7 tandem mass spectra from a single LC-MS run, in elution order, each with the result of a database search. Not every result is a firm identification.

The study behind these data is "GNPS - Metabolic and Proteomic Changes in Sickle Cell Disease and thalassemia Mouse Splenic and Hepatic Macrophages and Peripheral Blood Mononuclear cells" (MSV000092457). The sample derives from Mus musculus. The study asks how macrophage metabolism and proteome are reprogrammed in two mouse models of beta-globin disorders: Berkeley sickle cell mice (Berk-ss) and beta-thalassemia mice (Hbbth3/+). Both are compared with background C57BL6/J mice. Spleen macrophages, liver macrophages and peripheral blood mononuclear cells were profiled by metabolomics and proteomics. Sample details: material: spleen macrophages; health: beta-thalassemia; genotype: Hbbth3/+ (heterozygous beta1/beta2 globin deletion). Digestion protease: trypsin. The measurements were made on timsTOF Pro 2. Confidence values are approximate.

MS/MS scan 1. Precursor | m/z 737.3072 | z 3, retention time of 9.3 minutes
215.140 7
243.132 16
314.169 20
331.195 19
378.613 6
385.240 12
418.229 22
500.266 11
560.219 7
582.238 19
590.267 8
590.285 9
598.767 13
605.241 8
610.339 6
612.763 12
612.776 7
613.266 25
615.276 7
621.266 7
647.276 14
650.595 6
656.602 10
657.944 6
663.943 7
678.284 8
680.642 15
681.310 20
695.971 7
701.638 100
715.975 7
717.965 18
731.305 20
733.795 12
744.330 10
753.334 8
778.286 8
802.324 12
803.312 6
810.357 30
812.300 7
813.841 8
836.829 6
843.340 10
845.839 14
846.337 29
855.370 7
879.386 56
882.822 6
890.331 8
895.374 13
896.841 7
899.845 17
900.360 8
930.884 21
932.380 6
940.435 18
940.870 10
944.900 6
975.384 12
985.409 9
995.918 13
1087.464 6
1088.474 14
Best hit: LEAVSHTSDM(+15.99)H(+15.99)C(+57.02)GYGDSPSK
Probability: 75%
Alternative assignments: anything else [25%]
Peak assignments: 215.140 -> a2, 243.132 -> b2, 314.169 -> b3, 331.195 -> y3, 418.229 -> y4, 500.266 -> b5, 590.267 -> y6, 715.975 -> precursor-CH4SO^3, 731.305 -> precursor-H2O^3, 753.334 -> y7, 778.286 -> y14-H2O^2, 810.357 -> y8, 890.331 -> y16-H2O^2, 896.841 -> b16^2, 940.435 -> b9, 975.384 -> y18-H2O^2, 1087.464 -> b10

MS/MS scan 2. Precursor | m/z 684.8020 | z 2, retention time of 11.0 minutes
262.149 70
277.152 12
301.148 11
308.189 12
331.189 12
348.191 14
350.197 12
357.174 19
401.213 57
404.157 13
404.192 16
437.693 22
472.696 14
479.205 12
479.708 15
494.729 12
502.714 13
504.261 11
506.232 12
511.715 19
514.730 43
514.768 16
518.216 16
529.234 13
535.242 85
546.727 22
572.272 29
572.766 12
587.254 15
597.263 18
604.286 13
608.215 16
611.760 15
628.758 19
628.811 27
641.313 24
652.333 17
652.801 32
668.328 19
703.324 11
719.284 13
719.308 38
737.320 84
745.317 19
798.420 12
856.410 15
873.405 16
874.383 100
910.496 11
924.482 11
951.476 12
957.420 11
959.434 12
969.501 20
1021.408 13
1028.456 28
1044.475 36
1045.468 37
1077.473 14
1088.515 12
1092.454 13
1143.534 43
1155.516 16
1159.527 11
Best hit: IYAM(+15.99)HW(+15.99)GTDSR
Probability: 75%
Alternative assignments: anything else [25%]
Peak assignments: 262.149 -> y2, 277.152 -> b2, 348.191 -> b3, 437.693 -> y7^2, 514.730 -> y9-CH4SO^2, 518.216 -> y5-NH3, 535.242 -> y5, 546.727 -> y9^2, 652.801 -> precursor-CH4SO^2, 719.308 -> y6-H2O, 737.320 -> y6, 874.383 -> y7, 1021.408 -> y8, 1028.456 -> y9-CH4SO, 1092.454 -> y9

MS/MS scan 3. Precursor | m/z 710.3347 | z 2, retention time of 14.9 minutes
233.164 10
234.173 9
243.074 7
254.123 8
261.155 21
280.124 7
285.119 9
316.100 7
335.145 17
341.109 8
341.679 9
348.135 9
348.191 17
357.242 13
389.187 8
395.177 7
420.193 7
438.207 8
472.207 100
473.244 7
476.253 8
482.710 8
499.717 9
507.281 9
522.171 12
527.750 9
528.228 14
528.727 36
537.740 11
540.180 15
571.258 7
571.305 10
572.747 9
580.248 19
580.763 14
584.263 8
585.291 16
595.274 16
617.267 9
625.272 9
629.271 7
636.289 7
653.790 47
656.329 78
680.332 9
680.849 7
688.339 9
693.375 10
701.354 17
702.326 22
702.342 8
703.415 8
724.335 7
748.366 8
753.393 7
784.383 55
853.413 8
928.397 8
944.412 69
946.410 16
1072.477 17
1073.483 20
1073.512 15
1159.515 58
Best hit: LFSQC(+57.02)QAIHC(+57.02)R
Probability: 99%
Cleavages seen: 9 of 10 | Protein: Leukotriene A-4 hydrolase (Lta4h, P24527) | Residues whose order the peaks leave open: C10-R11
Peak assignments: 233.164 -> a2, 261.155 -> b2, 335.145 -> y2, 348.191 -> b3, 472.207 -> y3, 476.253 -> b4, 528.228 -> y8-NH3^2, 571.258 -> y9-H2O^2, 580.248 -> y9^2, 585.291 -> y4, 636.289 -> b5, 653.790 -> y10^2, 656.329 -> y5, 784.383 -> y6, 944.412 -> y7, 1072.477 -> y8, 1073.483 -> y8 M+1, 1159.515 -> y9

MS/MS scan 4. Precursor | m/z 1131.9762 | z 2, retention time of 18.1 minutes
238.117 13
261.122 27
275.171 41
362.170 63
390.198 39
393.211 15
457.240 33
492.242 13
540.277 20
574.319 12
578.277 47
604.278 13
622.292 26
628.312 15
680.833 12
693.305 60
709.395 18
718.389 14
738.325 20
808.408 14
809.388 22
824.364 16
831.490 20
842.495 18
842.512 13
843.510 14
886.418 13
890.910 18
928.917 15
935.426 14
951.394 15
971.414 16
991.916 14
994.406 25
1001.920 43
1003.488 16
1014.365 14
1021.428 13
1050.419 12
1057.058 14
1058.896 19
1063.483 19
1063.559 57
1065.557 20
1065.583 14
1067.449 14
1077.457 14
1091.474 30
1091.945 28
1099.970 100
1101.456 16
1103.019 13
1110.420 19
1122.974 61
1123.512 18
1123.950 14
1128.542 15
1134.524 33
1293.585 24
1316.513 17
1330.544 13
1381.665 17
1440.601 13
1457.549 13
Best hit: LMTIM(+31.99)DSM(+15.99)NDQELDSTDGAK
Probability: 35%
Alternative assignments: anything else [65%]
Peak assignments: 275.171 -> y3, 390.198 -> y4, 578.277 -> y6, 604.278 -> b5-H2O, 622.292 -> b5, 693.305 -> y7, 935.426 -> y9, 1021.428 -> b9-CH4SO, 1063.483 -> y10, 1099.970 -> precursor-CH4SO^2, 1122.974 -> precursor-H2O^2, 1457.549 -> b12

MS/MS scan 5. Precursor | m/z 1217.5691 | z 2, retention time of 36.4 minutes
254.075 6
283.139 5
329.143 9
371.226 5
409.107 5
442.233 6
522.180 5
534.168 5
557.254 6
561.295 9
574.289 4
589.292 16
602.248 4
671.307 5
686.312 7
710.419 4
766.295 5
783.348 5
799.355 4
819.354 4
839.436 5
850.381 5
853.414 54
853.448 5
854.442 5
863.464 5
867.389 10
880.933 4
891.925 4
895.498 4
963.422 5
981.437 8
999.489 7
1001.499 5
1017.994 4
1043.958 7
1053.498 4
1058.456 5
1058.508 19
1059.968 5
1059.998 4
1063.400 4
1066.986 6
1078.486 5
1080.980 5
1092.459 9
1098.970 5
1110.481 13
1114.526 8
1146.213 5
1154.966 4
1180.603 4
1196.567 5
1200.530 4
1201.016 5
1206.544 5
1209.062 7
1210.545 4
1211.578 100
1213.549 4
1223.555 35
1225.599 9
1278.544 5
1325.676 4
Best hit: EAQIFDYNEIPNFPQSTVQGH
Probability: 90%
Cleavages seen: 9 of 20 | Residues whose order the peaks leave open: E1-Q3, D6-Y7, N12-F13, P14-H21
Peak assignments: 329.143 -> b3, 442.233 -> b4, 522.180 -> internal DYNE, 589.292 -> b5, 686.312 -> b6-H2O, 853.414 -> y8, 867.389 -> b7, 963.422 -> b8-H2O, 981.437 -> b8, 1053.498 -> y18^2, 1092.459 -> b9-H2O, 1110.481 -> b9, 1114.526 -> y10, 1206.544 -> b10-NH3, 1209.062 -> precursor-NH3^2, 1211.578 -> y11, 1223.555 -> b10

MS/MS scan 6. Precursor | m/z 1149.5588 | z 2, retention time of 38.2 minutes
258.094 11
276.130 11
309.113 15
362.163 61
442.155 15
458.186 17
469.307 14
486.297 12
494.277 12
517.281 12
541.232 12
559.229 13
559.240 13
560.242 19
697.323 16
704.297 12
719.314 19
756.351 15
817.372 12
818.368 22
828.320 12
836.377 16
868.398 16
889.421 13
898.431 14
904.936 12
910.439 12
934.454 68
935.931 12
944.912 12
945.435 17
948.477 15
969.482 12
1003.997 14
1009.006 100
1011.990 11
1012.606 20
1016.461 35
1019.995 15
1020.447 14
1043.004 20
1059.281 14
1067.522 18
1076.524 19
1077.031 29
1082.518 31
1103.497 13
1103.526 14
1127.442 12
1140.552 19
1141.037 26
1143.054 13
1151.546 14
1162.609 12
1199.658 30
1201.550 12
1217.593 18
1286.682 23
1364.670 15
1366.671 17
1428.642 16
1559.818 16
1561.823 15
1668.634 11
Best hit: SPASDTYIVFGEAKIEDLSQQ
Probability: 90%
Cleavages seen: 7 of 20 | Protein: Nascent polypeptide-associated complex subunit alpha (Naca, Q60817) | Residues whose order the peaks leave open: S1-D5, Y7-V9, G11-I15, E16-L18, S19-Q20
Peak assignments: 362.163 -> y3, 458.186 -> b5, 541.232 -> b6-H2O, 559.240 -> b6, 704.297 -> b7-H2O, 719.314 -> y6, 817.372 -> b8-H2O, 934.454 -> b9, 969.482 -> y17-H2O^2, 1003.997 -> b19-NH3^2, 1067.522 -> b20-H2O^2, 1076.524 -> b20^2, 1077.031 -> b20^2 M+1, 1140.552 -> precursor-H2O^2, 1141.037 -> precursor-NH3^2, 1217.593 -> y11, 1364.670 -> y12, 1559.818 -> y14-NH3

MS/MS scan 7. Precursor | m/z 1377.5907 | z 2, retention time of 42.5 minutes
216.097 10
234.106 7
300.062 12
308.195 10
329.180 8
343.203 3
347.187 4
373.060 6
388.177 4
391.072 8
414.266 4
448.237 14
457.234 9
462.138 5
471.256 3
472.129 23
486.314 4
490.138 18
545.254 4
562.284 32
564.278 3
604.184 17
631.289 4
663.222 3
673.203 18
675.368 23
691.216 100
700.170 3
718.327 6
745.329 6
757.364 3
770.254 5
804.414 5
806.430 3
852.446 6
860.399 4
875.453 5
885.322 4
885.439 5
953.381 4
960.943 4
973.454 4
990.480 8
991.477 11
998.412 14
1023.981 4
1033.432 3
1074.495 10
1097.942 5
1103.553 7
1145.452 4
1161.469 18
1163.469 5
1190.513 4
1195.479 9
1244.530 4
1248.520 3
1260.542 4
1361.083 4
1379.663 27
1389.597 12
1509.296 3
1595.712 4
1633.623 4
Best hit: C(+39.99)C(+57.02)SVNSPPLYC(+57.02)NSEIDAEINTLQS
Probability: 75%
Alternative assignments: anything else [25%]
Peak assignments: 216.097 -> y2-H2O, 234.106 -> y2, 308.195 -> internal PPL, 329.180 -> y3-H2O, 347.187 -> y3, 373.060 -> b3-H2O, 391.072 -> b3, 448.237 -> y4, 471.256 -> internal PPLY, 472.129 -> b4-H2O, 490.138 -> b4, 545.254 -> y5-NH3, 562.284 -> y5, 604.184 -> b5, 631.289 -> internal PPLYC(+57.02), 663.222 -> a6, 673.203 -> b6-H2O, 675.368 -> y6, 691.216 -> b6, 745.329 -> internal PPLYC(+57.02)N, 770.254 -> b7-H2O, 804.414 -> y7, 875.453 -> y8, 885.322 -> b8, 973.454 -> y9-NH3, 990.480 -> y9, 998.412 -> b9, 1103.553 -> y10, 1161.469 -> b10, 1633.623 -> b14-H2O